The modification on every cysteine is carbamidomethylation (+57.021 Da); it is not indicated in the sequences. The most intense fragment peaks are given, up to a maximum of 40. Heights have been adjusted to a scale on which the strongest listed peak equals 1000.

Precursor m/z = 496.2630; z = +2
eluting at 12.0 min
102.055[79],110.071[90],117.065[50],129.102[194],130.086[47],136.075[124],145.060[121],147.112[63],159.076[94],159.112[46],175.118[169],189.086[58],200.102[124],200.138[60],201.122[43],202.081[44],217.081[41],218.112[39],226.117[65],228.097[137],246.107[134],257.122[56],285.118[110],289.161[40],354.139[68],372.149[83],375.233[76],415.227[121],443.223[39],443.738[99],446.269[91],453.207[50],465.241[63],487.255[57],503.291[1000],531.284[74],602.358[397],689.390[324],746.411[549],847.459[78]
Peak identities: 175.118 is y1+; 375.233 is y3+; 446.269 is y4+; 503.291 is y5+; 602.358 is y6+; 689.390 is y7+; 746.411 is y8+; 847.459 is y9+; 145.060 is b2+; 246.107 is b3+; 415.227 is y9-H2O++; 443.738 is y10-H2O++; 228.097 is b3-H2O+; 285.118 is b4-H2O+; 372.149 is b5-H2O+; 117.065 is a2+; 218.112 is a3+; 487.255 is parent-H2O++; 159.076 is internal-GT; 201.122 is internal-TV
Rank 1: SGTGSVGATVR (99%)
Molecular formula: C39H70N14O16; Bond coverage: 8 of 10; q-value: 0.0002; From protein: phosphoglucomutase (alpha-D-glucose-1,6-bisphosphate-dependent) (LOC116307973, A0A6P8J8R7); Position in protein: 509-519; Neutral mass: 990.511 Da; Cleavage: one end was not made by the enzyme

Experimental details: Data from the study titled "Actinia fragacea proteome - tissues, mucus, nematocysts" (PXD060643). The sample was obtained from Actinia fragacea. Conditions of this sample: extract: SDT buffer protein extract, trypsin digest. The protein sample was treated with trypsin for digestion. Instrument of acquisition: Q Exactive HF.